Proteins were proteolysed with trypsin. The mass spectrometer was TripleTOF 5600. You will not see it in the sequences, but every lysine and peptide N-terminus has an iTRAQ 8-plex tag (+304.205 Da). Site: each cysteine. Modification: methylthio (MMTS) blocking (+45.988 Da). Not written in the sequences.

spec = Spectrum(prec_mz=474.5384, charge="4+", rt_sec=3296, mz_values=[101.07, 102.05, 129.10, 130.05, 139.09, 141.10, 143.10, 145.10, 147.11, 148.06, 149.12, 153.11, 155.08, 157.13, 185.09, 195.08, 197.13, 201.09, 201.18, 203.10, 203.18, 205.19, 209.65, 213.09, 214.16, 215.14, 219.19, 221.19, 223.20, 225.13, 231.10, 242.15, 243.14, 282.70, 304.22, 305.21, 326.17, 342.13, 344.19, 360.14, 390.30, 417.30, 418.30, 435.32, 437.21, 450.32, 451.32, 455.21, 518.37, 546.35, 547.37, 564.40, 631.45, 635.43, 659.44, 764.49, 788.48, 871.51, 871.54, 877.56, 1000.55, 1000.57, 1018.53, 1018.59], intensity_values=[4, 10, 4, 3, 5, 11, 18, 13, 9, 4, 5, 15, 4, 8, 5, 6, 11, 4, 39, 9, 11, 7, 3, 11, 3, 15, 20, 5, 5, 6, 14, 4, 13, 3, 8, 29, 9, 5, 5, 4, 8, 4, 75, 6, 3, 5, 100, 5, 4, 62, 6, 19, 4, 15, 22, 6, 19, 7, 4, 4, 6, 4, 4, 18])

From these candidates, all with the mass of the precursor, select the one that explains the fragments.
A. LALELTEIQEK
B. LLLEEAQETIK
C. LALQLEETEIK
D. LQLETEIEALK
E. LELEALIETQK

LQLETEIEALK, candidate D. How many b and y ions match? 2 for A, 4 for B, 4 for C, 11 for D and 2 for E.

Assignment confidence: firm
Identified fragments:
imm(Q): 101.07
imm(E): 102.05
int. ET-H2O: 213.09
int. QL-CO: 214.16
int. LE-CO: 215.14
int. ET: 231.10
int. QL: 242.15
int. LE: 243.14
y2²⁺: 282.70
tag ion: 305.21
int. ETE-H2O: 342.13
int. ETE: 360.14
a1: 390.30
b1: 418.30
y1: 451.32
b2: 546.35
y2-NH3: 547.37
y2: 564.40
a3: 631.45
y3: 635.43
b3: 659.44
y4: 764.49
b4: 788.48
b5-H2O: 871.51
y5: 877.56
b6-H2O: 1000.57
b6: 1018.59